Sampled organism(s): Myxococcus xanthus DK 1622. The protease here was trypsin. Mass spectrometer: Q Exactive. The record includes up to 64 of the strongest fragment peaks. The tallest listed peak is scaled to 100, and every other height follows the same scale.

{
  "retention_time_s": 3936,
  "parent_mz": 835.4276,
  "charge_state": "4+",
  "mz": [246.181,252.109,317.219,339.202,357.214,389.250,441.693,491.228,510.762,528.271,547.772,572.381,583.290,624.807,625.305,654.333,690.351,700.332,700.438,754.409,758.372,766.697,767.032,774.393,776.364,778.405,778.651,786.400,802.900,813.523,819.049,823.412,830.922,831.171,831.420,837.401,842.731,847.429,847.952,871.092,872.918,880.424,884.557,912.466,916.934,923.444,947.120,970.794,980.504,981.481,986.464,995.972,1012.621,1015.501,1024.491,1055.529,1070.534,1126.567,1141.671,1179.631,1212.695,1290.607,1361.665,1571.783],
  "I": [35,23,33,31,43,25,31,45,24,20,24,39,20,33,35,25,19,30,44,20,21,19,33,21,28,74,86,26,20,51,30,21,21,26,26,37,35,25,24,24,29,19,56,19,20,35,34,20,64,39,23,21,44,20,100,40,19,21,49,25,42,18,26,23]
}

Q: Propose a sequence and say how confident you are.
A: MPHNHQHVLATLHEADASHAEQAIQAALAVK (prob. 99%)

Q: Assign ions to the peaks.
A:
778.651: y_29^4+ isotope
778.405: y_29^4+
980.504: y_19^2+
884.557: y_9
813.523: y_8
1141.671: y_11
491.228: b_8^2+
1012.621: y_10
700.438: y_7
1212.695: y_12
572.381: y_6
842.731: b_23^3+
246.181: y_2
625.305: b_11-NH3^2+
317.219: y_3
624.807: b_11-H2O^2+
441.693: b_7^2+
819.049: b_22^3+
776.364: b_21^3+
831.420: parent-NH3^4+ isotope
831.171: parent-NH3^4+
1179.631: y_23^2+
547.772: b_9^2+
986.464: b_18-H2O^2+
252.109: int(HN)
830.922: parent-H2O^4+
823.412: b_14^2+
754.409: y_15^2+
583.290: b_10^2+
690.351: b_12^2+
880.424: b_24^3+